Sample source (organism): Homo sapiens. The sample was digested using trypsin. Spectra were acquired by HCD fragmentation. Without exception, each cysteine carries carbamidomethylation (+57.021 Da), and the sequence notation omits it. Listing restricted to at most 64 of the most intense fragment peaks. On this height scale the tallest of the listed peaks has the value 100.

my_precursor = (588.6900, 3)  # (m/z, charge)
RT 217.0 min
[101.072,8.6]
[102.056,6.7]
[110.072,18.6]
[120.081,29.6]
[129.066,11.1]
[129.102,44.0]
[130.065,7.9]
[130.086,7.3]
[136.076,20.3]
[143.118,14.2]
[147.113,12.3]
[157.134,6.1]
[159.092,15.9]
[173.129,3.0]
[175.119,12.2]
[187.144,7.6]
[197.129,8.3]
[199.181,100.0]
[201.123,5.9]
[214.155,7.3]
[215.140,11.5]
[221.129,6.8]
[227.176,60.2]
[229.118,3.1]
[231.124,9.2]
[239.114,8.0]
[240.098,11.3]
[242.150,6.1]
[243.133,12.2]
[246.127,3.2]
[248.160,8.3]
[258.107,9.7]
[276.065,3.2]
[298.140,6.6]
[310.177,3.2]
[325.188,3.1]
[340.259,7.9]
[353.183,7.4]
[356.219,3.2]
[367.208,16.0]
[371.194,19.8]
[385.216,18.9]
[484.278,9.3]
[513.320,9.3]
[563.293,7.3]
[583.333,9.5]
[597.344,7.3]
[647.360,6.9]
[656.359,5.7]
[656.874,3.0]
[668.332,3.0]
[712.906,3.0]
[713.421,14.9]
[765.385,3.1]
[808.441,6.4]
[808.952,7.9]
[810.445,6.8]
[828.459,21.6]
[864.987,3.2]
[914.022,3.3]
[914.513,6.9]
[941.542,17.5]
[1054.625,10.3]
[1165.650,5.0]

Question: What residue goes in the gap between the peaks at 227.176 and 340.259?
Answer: The gap amounts to 113.083; the matching residue is leucine or isoleucine (L/I) at residue mass 113.084.

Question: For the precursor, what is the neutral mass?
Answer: Mass (neutral) 1763.048 Da, computed as (m/z − 1.00728) × 3.

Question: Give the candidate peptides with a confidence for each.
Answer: LLILEQLLDSIKHTK 0.90

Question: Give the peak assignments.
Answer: 199.18 a2, 227.18 b2, 129.10 y1-H2O, 828.46 y7, 371.19 int(LEQ), 385.22 y3, 110.07 immonium H, 941.54 y8, 367.21 y3-H2O, 713.42 y6, 147.11 y1, 243.13 int(LE), 215.14 int(LE-CO), 240.10 int(EQ-H2O), 1054.63 y9, 258.11 int(EQ), 583.33 y10-NH3^2+, 484.28 int(ILEQ), 513.32 y4, 101.07 immonium Q, 248.16 y2, 239.11 int(HT), 340.26 b3, 353.18 int(LEQ-H2O), 130.09 y1-NH3, 214.16 int(QL-CO), 647.36 y11-H2O^2+, 810.45 y7-H2O, 102.06 immonium E, 242.15 int(QL), 201.12 int(SI), 656.36 y11^2+, 1165.65 y10-NH3, 356.22 int(ILE), 229.12 int(LD), 712.91 y12^2+, 173.13 int(SI-CO)

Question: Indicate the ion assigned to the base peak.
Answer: Peak at m/z 199.181, assigned a2: the first 2 residues (LL), charge 1+, minus CO.

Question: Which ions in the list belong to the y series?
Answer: y1, y2, y3, y4, y6, y7, y8, y9, y11 and y12.

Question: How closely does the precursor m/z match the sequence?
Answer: The theoretical value, m/z 588.6925, yields a relative error of -4.2 ppm.